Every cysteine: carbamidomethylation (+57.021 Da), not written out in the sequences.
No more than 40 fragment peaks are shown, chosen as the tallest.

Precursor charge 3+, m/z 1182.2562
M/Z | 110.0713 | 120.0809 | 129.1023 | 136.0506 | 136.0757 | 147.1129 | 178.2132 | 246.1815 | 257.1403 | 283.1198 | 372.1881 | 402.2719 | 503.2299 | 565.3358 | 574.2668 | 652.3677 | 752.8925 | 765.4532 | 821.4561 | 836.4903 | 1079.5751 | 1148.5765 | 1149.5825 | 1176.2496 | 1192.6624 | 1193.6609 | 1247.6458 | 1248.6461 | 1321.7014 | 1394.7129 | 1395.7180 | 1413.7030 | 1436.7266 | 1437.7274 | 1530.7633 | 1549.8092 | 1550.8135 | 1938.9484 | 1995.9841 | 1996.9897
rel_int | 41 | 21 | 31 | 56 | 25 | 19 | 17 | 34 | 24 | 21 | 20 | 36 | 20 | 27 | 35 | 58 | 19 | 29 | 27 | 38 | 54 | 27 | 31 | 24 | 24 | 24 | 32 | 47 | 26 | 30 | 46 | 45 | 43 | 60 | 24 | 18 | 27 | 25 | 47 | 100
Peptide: not identified

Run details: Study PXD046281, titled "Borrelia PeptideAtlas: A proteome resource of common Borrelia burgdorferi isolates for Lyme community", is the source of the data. The sample was obtained from Borreliella burgdorferi. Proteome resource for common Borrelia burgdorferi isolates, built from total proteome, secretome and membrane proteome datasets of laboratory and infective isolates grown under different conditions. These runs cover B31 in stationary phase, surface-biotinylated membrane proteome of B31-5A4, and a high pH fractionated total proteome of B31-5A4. The sample: run type: fraction series; strain: B31-5A4; extract: total proteome, high pH reversed-phase fractionation; fraction: fraction 10.